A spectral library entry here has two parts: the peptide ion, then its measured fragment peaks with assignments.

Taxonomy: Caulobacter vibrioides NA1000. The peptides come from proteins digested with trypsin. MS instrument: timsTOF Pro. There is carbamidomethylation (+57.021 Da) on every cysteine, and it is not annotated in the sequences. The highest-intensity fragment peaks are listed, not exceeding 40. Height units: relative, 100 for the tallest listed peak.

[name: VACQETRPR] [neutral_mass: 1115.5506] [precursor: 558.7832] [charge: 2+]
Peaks
    (272.1702 2) "y2"
    (331.1423 1) "b3"
    (428.2768 1) "y3"
    (509.2469 4) "y8^2"
    (512.2960 2) "y4-NH3"
    (529.3226 2) "y4"
    (536.7703 2)
    (549.7731 2) "parent-H2O^2"
    (641.3396 3) "y5-NH3"
    (658.3669 1) "y5"
    (769.3972 2) "y6-NH3"
    (786.4103 1) "y6"
    (845.3937 4) "b7"
    (894.3897 1)
    (929.4160 4) "y7-NH3"
    (946.4567 6) "y7"
    (960.4523 2)
    (1000.4628 3) "y8-NH3"
    (1099.5430 3)
    (1116.5583 100) "parent"
Match probability: 99%

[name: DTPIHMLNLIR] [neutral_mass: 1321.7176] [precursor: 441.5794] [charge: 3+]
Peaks
    (257.0399 12)
    (270.1096 12)
    (290.1331 15)
    (348.2030 19) "int(PIH)"
    (364.1766 11)
    (373.6205 19)
    (384.1965 12)
    (397.7006 11)
    (398.6676 15)
    (401.2856 25) "y3"
    (403.2433 10)
    (404.2902 11)
    (448.7438 11)
    (448.7631 35) "y7^2"
    (449.2577 37)
    (453.1525 14)
    (454.2518 55)
    (460.1268 14)
    (479.2455 11) "int(PIHM)"
    (507.3058 11)
    (511.3014 13)
    (515.3274 59) "y4"
    (546.2661 14) "b5-H2O"
    (555.0956 14)
    (563.7026 14)
    (564.3344 13)
    (573.2437 10)
    (582.3107 11)
    (611.3785 11) "y5-NH3"
    (628.4125 56) "y5"
    (638.2385 10)
    (639.3872 10)
    (712.3203 14)
    (759.4543 100) "y6"
    (761.4492 17)
    (821.4518 10)
    (896.4966 21)
    (896.5112 39) "y7"
    (897.5353 11)
    (908.4946 10)
Match probability: 99%

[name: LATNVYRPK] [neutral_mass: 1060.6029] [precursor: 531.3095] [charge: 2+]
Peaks
    (217.1023 4)
    (244.1652 5) "y2"
    (278.1509 4)
    (303.1422 4)
    (315.1667 5) "int(TNV)"
    (354.1976 3)
    (372.2046 4)
    (382.2531 4) "y3-H2O"
    (400.2169 5) "b4"
    (400.2734 4) "y3"
    (430.2366 4) "y7-H2O^2"
    (430.7417 7) "y7-NH3^2"
    (431.2265 7)
    (431.2587 4)
    (431.7390 7)
    (458.2739 4)
    (474.7577 5) "y8^2"
    (522.3024 9) "parent-H2O^2"
    (523.2990 11)
    (534.2996 7)
    (546.2966 9) "y4-NH3"
    (563.3276 85) "y4"
    (588.3026 4)
    (634.3327 12)
    (662.3974 61) "y5"
    (758.4185 16)
    (776.4464 42) "y6"
    (787.4081 6)
    (842.4605 7)
    (860.4658 12) "y7-NH3"
    (870.4542 24)
    (877.4901 100) "y7"
    (887.4685 16)
    (888.4477 6)
    (930.5195 21) "y8-H2O"
    (931.5023 8) "y8-NH3"
    (948.5281 18) "y8"
    (1016.5849 7)
    (1061.6138 57) "parent"
    (1063.5685 11)
Match probability: 99%